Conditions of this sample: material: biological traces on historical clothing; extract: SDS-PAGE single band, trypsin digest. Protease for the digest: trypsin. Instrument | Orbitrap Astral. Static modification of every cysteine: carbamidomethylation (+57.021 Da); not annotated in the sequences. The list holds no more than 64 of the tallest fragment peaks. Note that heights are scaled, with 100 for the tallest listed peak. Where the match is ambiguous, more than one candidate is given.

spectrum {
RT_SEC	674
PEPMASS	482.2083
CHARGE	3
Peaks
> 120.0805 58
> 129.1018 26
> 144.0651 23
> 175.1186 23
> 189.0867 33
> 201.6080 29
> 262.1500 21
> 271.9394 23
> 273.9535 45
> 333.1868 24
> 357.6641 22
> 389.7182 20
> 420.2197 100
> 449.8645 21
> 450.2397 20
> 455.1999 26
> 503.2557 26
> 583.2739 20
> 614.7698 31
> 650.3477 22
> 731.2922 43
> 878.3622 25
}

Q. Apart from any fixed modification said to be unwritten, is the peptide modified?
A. Yes, namely oxidation on M8.

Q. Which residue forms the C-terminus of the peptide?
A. R (arginine).

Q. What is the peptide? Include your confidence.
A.
  DTERDNFM(ox)SASR	very high, 99%

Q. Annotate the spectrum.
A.
mz,ion
120.08,F immonium
175.12,y1
189.09,a2
201.61,y4-18^2
262.15,y2
333.19,y3
357.66,y6^2
420.22,y4
503.26,y5-64
614.77,y10^2
731.29,b6
878.36,b7